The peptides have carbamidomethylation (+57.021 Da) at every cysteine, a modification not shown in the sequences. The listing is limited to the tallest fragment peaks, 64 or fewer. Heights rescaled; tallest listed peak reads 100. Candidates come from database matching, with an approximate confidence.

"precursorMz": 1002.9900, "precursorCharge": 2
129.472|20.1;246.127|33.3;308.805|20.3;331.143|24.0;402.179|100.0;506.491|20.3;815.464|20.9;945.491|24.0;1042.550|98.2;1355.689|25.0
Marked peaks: 402.179: b4; 1042.550: y11; 246.127: a2; 1355.689: y14-CH4SO; 945.491: y10; 331.143: b3
Proposed peptide: CIGAIAM[+15.9949]TEPGAGSDLQGIK
Match probability: 60%
Could also be: none in contention

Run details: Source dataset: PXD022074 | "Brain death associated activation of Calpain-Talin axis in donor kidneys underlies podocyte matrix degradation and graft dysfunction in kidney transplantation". Derived from Homo sapiens. The peptides come from proteins digested with trypsin. The instrument in this experiment was Q Exactive HF.